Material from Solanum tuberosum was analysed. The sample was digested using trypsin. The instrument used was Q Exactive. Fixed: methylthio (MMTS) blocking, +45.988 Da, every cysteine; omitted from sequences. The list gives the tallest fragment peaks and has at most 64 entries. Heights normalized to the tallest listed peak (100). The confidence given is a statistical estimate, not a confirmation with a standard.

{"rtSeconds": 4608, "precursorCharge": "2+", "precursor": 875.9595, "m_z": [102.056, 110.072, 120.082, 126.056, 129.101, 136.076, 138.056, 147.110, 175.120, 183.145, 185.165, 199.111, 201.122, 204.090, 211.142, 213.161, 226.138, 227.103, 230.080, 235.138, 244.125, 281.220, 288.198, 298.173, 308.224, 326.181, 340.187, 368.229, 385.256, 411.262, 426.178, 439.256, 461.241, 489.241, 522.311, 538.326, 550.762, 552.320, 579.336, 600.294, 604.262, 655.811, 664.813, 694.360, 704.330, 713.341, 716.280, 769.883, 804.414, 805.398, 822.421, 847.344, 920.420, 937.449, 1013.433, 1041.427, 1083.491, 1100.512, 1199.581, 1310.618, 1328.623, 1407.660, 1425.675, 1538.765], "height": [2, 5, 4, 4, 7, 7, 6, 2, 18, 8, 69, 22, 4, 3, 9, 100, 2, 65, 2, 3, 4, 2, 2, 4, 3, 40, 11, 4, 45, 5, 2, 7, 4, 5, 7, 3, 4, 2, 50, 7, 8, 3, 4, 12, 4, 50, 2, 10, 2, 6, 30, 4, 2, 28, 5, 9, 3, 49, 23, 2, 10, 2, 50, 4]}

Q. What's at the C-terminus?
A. R (arginine).

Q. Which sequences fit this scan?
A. LVLPEVYDQDGHPLR
Reliability: confident

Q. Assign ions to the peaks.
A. E immonium at 102.056; H immonium at 110.072; Y immonium at 136.076; y1 at 175.120; a2 at 185.165; int LP at 211.142; b2 at 213.161; int PE at 227.103; int LPE at 340.187; y3-NH3 at 368.229; y3 at 385.256; int VLPE at 439.256; y4 at 522.311; y9^2 at 550.762; y5 at 579.336; y10^2 at 600.294; int PEVYD at 604.262; y11-H2O^2 at 655.811; y11^2 at 664.813; y6 at 694.360; y12-H2O^2 at 704.330; y12^2 at 713.341; y13^2 at 769.883; y7-H2O at 804.414; y7-NH3 at 805.398; y7 at 822.421; y8-NH3 at 920.420; y8 at 937.449; y9-NH3 at 1083.491; y9 at 1100.512; y10 at 1199.581; y11-H2O at 1310.618; y11 at 1328.623; y12-H2O at 1407.660; y12 at 1425.675; y13 at 1538.765

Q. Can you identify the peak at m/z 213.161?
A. m/z 213.161 is assigned as b2, that is, the first 2 residues (LV), charge 1+.

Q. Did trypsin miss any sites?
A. None present.

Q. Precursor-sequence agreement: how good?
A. Computed m/z 875.9598, giving -0.3 ppm error.